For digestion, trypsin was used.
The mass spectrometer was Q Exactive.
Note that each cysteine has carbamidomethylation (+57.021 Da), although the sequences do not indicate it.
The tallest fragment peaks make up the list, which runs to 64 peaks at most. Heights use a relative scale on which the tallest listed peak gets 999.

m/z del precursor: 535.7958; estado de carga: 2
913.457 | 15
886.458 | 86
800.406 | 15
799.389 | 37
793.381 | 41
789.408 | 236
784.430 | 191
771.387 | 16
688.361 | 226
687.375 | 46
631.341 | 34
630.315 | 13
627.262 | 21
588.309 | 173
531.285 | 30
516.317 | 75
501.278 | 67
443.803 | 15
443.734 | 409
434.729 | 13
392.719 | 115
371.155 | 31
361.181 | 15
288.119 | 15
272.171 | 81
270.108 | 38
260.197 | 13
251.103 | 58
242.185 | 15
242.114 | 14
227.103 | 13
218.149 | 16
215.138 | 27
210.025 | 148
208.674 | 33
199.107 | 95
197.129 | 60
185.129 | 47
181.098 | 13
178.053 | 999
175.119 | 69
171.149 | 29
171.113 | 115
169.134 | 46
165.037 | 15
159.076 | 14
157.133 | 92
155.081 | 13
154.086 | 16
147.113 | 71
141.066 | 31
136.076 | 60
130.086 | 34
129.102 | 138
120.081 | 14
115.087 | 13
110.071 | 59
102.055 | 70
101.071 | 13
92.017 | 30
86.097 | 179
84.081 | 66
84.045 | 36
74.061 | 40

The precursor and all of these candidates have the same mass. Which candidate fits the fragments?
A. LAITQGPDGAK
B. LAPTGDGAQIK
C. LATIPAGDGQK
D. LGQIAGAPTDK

B
Ion matches (b and y): 5 for A, 9 for B, 4 for C and 4 for D.

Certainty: 99%
Assignments: 74.061: T immonium, 84.045: Q-17 immonium, 84.081: K-17 immonium, 86.097: L/I immonium, 101.071: Q immonium, 129.102: y1-18, 130.086: y1-17, 147.113: y1, 157.133: a2, 185.129: b2, 242.185: y2-18, 260.197: y2, 371.155: PTGD internal, 434.729: y9-18^2, 443.734: y9^2, 516.317: y5, 631.341: y6, 688.361: y7, 771.387: y8-18, 789.408: y8, 793.381: b9-18, 886.458: y9